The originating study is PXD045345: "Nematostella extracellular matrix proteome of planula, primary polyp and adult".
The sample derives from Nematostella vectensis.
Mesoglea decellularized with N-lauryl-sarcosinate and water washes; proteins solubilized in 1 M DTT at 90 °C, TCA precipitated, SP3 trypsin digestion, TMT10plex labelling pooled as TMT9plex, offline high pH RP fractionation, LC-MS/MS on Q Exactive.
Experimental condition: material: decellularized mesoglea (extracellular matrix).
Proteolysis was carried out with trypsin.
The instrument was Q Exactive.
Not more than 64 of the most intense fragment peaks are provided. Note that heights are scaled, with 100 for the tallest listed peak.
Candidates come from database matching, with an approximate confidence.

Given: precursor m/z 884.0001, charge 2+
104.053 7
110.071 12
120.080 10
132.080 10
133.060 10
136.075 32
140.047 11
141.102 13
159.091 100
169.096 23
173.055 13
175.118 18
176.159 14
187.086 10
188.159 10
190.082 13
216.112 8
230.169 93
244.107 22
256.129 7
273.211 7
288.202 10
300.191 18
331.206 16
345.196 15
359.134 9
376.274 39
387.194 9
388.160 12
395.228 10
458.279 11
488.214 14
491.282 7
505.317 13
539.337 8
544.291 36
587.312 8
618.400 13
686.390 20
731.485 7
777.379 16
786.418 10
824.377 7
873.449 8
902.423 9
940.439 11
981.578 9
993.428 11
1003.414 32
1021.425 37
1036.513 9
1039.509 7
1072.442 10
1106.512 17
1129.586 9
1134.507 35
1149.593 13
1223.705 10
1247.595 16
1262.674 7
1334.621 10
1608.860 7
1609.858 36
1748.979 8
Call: (tmt)-AGADIESYLLEK(tmt)
Probability: 99%
Not ruled out: none close
Modifications: a TMT 6/10/11-plex tag on the N-terminus and a TMT 6/10/11-plex tag on K12; Calculated mass: 1765.9868 Da; Precursor error: -0.6 ppm; Matched intensity: 29%; Bond coverage: 7 of 11; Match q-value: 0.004; Neutral mass: 1765.986 Da; Order not shown by the fragments: A1-D4, I5-E6
Annotation:
104.053 7 unknown
110.071 12 unknown
120.080 10 unknown
132.080 10 unknown
133.060 10 unknown
136.075 32 immonium Y
140.047 11 unknown
141.102 13 unknown
159.091 100 unknown
169.096 23 unknown
173.055 13 unknown
175.118 18 unknown
176.159 14 unknown
187.086 10 unknown
188.159 10 unknown
190.082 13 unknown
216.112 8 unknown
230.169 93 whole tag
244.107 22 unknown
256.129 7 unknown
273.211 7 a1
288.202 10 unknown
300.191 18 unknown
331.206 16 unknown
345.196 15 unknown
359.134 9 unknown
376.274 39 y1
387.194 9 unknown
388.160 12 unknown
395.228 10 unknown
458.279 11 unknown
488.214 14 unknown
491.282 7 unknown
505.317 13 y2
539.337 8 unknown
544.291 36 b4
587.312 8 unknown
618.400 13 y3
686.390 20 unknown
731.485 7 y4
777.379 16 unknown
786.418 10 b6
824.377 7 unknown
873.449 8 b7
902.423 9 unknown
940.439 11 unknown
981.578 9 y6
993.428 11 unknown
1003.414 32 unknown
1021.425 37 unknown
1036.513 9 b8
1039.509 7 unknown
1072.442 10 unknown
1106.512 17 unknown
1129.586 9 unknown
1134.507 35 unknown
1149.593 13 b9
1223.705 10 y8
1247.595 16 unknown
1262.674 7 b10
1334.621 10 unknown
1608.860 7 unknown
1609.858 36 unknown
1748.979 8 unknown